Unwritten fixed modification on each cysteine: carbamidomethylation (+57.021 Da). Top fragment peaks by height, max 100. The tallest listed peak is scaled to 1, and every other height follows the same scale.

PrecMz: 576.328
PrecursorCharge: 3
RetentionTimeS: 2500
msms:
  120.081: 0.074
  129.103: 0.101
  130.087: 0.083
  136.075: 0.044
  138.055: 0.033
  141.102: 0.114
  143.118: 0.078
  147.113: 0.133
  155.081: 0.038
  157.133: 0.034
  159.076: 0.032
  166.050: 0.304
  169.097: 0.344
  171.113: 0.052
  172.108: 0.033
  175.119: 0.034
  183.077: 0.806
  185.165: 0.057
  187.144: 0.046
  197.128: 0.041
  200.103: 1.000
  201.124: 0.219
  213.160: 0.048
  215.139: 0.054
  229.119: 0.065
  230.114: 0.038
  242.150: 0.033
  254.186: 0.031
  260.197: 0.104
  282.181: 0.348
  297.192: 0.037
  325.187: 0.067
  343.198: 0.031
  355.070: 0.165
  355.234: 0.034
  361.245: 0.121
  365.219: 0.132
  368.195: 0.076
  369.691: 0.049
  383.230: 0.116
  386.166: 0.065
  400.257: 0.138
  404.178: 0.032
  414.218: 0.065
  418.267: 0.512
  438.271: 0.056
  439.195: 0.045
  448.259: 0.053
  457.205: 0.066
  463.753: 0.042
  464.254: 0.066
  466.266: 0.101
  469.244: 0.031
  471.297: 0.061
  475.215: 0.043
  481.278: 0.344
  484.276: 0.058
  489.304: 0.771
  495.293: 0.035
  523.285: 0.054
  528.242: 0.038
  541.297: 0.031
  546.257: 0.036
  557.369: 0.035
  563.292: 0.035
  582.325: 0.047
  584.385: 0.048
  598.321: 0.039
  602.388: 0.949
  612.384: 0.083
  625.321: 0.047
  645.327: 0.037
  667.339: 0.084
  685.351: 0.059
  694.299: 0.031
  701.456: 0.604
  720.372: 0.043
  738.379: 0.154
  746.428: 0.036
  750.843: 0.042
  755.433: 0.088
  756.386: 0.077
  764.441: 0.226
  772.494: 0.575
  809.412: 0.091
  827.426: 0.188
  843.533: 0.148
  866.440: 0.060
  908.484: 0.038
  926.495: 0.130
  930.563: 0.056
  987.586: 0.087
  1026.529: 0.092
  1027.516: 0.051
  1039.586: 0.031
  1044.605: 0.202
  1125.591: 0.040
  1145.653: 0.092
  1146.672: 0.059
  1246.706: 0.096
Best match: AQPAITTGGSAAVLAGTIK
Reliability: 99%
Lower-ranked matches: n/a
PTMs: none | Monoisotopic mass: 1725.9625 Da | Intensity explained: 74% | Bonds covered: 16 of 18 | Species: Homo sapiens | Observed mass: 1725.962 Da | Order not shown by the fragments: A1-Q2, P3-A4
Peak assignments: 147.113 -> y1; 260.197 -> y2; 361.245 -> y3; 418.267 -> y4; 489.304 -> y5; 602.388 -> y6; 701.456 -> y7; 772.494 -> y8; 843.533 -> y9; 930.563 -> y10; 987.586 -> y11; 1044.605 -> y12; 1145.653 -> y13; 1246.706 -> y14; 764.441 -> y17^2; 200.103 -> b2; 368.195 -> b4; 481.278 -> b5; 582.325 -> b6; 1026.529 -> b12; 1125.591 -> b13; 129.103 -> y1-H2O; 130.087 -> y1-NH3; 400.257 -> y4-H2O; 201.124 -> y4-NH3^2; 471.297 -> y5-H2O; 755.433 -> y17-H2O^2; 183.077 -> b2-NH3; 464.254 -> b5-NH3; 866.440 -> b10-H2O; 172.108 -> a2; 141.102 -> PA-CO internal; 143.118 -> AV-CO internal; 159.076 -> TG internal; 169.097 -> PA internal; 171.113 -> AV internal; 185.165 -> VL-CO internal; 187.144 -> IT-CO internal; 197.128 -> IT-H2O internal; 213.160 -> VL internal; 215.139 -> IT internal; 230.114 -> SAA internal; 242.150 -> AAV internal; 282.181 -> PAI internal; 343.198 -> LAGT internal; 355.234 -> AAVL internal; 383.230 -> PAIT internal; 484.276 -> PAITT internal; 541.297 -> PAITTG internal

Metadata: The sample derives from Homo sapiens. Cleaved with trypsin. Acquired with HCD fragmentation.